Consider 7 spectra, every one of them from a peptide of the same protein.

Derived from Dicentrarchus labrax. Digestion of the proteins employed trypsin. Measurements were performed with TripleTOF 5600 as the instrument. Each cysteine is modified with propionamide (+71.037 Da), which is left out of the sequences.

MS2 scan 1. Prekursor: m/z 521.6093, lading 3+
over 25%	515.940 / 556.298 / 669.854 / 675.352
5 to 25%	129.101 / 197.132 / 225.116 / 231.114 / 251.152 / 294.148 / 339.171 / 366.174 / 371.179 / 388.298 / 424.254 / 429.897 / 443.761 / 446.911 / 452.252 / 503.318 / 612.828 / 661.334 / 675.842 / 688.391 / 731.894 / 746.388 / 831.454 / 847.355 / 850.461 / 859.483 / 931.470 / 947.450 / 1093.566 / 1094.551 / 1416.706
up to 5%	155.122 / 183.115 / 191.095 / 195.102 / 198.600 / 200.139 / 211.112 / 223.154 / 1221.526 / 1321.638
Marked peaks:
388.298  y3 +KLK
503.318  y4 +D
859.483  y7 +LNE
556.298  y9++ +DH
612.828  y10++ +I
669.854  y11++ +N
339.171  b3 +(-17.03)-QLN
452.252  b4 +I
931.470  b8
1416.706  b12
129.101  y1-H2O
1093.566  y9-H2O
1094.551  y9-NH3
661.334  y11-NH3++
197.132  a2
424.254  a4
515.940  parent-NH3+++
223.154  int HL-CO
251.152  int HL
366.174  int IDH
Likeliest peptide: (-17.03)-QLNIDHLNEDKLK
Assignment confidence: 99%

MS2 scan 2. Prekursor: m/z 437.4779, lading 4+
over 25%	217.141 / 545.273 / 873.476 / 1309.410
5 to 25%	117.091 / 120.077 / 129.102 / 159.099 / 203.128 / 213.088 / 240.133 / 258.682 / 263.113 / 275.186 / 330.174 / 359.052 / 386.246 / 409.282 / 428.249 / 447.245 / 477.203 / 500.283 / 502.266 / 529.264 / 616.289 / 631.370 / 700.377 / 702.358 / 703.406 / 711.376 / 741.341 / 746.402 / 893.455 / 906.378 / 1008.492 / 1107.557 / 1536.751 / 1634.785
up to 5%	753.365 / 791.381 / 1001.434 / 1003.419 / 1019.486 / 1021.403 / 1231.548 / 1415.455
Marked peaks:
258.682  y4++
631.370  y5 +D
746.402  y6 +D
447.245  y7++ +F
1008.492  y8 +D
1107.557  y9 +V
711.376  y12++ +GEK
1536.751  y13 +D
545.273  y14+++ +P
1231.548  b11
616.289  b11++
129.102  y1-H2O
386.246  y3-NH3
702.358  y12-H2O++
Likeliest peptide: IPDGEKVDFDDIQKK
Assignment confidence: 99%

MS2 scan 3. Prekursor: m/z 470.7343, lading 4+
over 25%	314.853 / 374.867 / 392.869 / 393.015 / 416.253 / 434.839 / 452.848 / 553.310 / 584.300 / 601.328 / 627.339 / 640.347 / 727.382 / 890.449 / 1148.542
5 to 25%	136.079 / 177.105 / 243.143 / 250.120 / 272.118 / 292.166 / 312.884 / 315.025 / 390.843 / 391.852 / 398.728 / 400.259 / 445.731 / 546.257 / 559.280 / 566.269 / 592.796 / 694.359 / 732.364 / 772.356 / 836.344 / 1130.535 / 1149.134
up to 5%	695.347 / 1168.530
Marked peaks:
416.253  y3 +LQR
553.310  y4 +H
640.347  y5 +S
727.382  y6 +S
890.449  y7 +Y
445.731  y7++
546.257  y9++ +SN
1148.542  y10 +G
400.259  b4
601.328  b6 +SN
732.364  b7 +M
1130.535  y10-H2O
566.269  y10-NH3++
584.300  b6-NH3
292.166  b6-H2O++
772.356  b8-NH3
Likeliest peptide: KSALSNMGSNYSSHLQR
Assignment confidence: 99%

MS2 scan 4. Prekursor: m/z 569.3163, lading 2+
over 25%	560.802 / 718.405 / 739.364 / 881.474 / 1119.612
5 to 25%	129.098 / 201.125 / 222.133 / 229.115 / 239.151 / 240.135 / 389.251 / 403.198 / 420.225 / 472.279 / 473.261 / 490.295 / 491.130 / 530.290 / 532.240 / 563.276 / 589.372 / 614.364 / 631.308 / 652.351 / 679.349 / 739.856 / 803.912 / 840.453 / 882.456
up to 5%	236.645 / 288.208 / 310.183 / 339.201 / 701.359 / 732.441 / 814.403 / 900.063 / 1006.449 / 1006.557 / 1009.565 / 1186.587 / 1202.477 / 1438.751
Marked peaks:
288.208  y2 +LR
389.251  y3 +T
490.295  y4 +T
589.372  y5 +V
718.405  y6 +E
881.474  y7 +Y
1009.565  y8 +K
420.225  b3 +QKY
472.279  y4-H2O
236.645  y4-H2O++
239.151  b2-H2O
240.135  b2-NH3
403.198  b3-NH3
532.240  b4-NH3
631.308  b5-NH3
473.261  b8-H2O++
560.802  parent-NH3++
201.125  int VT
Likeliest peptide: QKYEVTTLR
Assignment confidence: 99%

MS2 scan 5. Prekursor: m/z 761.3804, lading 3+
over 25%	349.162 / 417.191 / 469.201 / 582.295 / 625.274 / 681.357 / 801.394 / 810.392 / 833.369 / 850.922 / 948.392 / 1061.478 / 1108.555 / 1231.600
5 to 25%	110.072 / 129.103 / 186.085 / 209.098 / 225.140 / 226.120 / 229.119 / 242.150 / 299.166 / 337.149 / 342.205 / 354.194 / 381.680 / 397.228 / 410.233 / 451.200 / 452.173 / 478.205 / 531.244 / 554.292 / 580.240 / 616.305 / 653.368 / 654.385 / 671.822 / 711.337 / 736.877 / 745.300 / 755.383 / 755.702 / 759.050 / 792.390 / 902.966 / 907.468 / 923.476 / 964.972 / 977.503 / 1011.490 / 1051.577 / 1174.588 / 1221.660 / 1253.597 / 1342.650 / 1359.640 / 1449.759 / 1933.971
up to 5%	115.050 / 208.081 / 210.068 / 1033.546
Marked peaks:
349.162  y2 +CR
478.205  y3 +E
625.274  y4 +F
833.369  y6 +AH
417.191  y6++
948.392  y7 +D
1061.478  y8 +I
531.244  y8++
1174.588  y9 +L
1231.600  y10 +G
616.305  y10++
1359.640  y11 +Q
736.877  y12++ +L
801.394  y13++ +E
850.922  y14++ +V
907.468  y15++ +L
964.972  y16++ +D
469.201  b4
582.295  b5 +L
681.357  b6 +V
810.392  b7 +E
923.476  b8 +L
1108.555  b10 +QG
1221.660  b11 +L
1449.759  b13 +ID
902.966  b16++ +AHF
1933.971  b17 +E
745.300  y5-NH3
671.822  y11-NH3++
337.149  b3-NH3
451.200  b4-H2O
452.173  b4-NH3
792.390  b7-H2O
1033.546  b9-H2O
554.292  a5
755.383  parent-H2O+++
755.702  parent-NH3+++
186.085  int QG
229.119  int DL
242.150  int LQ
110.072  imm(H)
Likeliest peptide: (-17.03)-QNKDLVELQGLIDAHFECR
Assignment confidence: 99%

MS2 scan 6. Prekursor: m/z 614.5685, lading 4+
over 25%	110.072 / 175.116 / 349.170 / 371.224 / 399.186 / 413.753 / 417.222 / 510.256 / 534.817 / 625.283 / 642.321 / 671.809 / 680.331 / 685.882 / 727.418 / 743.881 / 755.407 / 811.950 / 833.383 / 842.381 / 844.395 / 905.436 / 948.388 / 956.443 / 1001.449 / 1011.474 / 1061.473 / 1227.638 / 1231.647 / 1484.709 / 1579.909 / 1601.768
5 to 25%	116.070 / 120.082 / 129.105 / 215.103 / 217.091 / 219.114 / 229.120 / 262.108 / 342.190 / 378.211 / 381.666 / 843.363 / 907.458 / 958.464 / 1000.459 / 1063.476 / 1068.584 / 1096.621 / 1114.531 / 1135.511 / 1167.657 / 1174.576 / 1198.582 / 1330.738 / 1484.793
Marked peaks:
175.116  y1 +R
349.170  y2 +C
625.283  y4 +FE
381.666  y5++ +H
833.383  y6 +A
948.388  y7 +D
1061.473  y8 +I
1174.576  y9 +L
680.331  y11++ +QG
1601.768  y13 +EL
907.458  y15++ +LV
642.321  b5
755.407  b6 +L
378.211  b6++
1096.621  b9 +VEL
811.950  b14++
671.809  y11-NH3++
727.418  a6
110.072  imm(H)
120.082  imm(F)
Likeliest peptide: RQNKDLVELQGLIDAHFECR
Assignment confidence: 99%

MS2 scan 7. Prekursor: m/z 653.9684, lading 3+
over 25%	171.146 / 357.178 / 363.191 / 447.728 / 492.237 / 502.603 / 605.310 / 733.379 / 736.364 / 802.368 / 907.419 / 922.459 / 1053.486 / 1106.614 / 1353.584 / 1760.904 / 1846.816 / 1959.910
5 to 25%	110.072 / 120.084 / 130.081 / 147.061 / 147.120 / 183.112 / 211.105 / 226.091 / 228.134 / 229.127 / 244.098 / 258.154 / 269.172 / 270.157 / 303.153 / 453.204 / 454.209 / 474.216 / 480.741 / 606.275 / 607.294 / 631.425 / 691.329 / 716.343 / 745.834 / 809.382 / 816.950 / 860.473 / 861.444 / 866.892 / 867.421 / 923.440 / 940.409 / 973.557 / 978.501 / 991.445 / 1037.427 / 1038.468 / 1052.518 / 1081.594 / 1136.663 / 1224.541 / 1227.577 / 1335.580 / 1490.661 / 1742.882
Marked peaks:
363.191  y3 +SEK
492.237  y4 +E
605.310  y5 +L
733.379  y6 +Q
907.419  y7 +C
454.209  y7++
1038.468  y8 +M
1224.541  y9 +W
1353.584  y10 +E
1490.661  y11 +H
745.834  y11++
802.368  y12++ +L
866.892  y13++ +E
1846.816  y14 +N
228.134  b2 +IN
357.178  b3 +E
736.364  b6 +LHE
922.459  b7 +W
1053.486  b8 +M
474.216  y4-H2O
716.343  y6-NH3
1335.580  y10-H2O
211.105  b2-NH3
453.204  b7-NH3++
1959.910  parent
110.072  imm(H)
Likeliest peptide: INELHEWMCQLESEK
Assignment confidence: 99%

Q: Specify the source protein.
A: Troponin T type 3a (skeletal, fast) (tnnt3a, A0A8C4NRE8).

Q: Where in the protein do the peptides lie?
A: IPDGEKVDFDDIQKK (79-93), RQNKDLVELQGLIDAHFECR (94-113), QNKDLVELQGLIDAHFECR (95-113), KSALSNMGSNYSSHLQR (175-191), QLNIDHLNEDKLK (217-229), INELHEWMCQLESEK (232-246), QKYEVTTLR (256-264).

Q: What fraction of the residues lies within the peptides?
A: Covered: 89 of 284 residues = 31%.